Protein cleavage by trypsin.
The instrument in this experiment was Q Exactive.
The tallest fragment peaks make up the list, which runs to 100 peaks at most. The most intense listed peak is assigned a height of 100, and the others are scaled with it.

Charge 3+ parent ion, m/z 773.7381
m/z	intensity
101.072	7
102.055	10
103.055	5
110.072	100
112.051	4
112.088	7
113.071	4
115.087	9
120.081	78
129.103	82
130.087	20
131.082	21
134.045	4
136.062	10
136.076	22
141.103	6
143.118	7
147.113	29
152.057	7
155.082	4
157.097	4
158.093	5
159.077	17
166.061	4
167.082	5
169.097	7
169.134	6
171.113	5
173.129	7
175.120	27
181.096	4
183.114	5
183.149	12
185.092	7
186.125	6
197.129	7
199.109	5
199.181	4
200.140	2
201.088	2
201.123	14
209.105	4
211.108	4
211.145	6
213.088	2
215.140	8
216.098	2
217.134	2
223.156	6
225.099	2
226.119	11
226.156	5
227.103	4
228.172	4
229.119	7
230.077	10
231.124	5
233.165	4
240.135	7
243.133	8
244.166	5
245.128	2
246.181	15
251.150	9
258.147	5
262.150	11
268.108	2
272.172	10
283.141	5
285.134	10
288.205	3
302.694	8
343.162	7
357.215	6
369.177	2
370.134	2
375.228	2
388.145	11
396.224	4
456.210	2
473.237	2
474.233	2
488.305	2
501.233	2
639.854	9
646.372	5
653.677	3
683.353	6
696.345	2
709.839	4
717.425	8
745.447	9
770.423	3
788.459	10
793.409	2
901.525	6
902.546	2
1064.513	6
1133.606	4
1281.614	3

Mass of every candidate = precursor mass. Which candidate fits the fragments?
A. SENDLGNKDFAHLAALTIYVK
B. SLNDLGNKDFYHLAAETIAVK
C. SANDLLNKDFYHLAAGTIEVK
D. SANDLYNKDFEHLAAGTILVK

Option C. Matched b and y fragment ions: 2 for A, 3 for B, 13 for C and 5 for D.

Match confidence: very high
Identified fragments: 110.07 imm. H, 129.10 y1-H2O, 120.08 imm. F, 147.11 y1, 136.08 imm. Y, 131.08 a2, 130.09 y1-NH3, 159.08 b2, 246.18 y2, 201.12 internal DL-CO, 388.15 b4, 788.46 y8, 102.06 imm. E, 230.08 internal ND, 251.15 internal HL, 243.13 internal IE, 215.14 internal TI, 717.43 y7, 343.16 internal NDL, 229.12 internal DL, 197.13 internal TI-H2O, 223.16 internal HL-CO, 357.22 y3-H2O, 901.53 y9, 646.37 y6, 709.84 b12^2, 228.17 y2-H2O, 1281.61 b11, 375.23 y3, 488.31 y4, 473.24 a5, 501.23 b5, 245.13 a3, 370.13 b4-H2O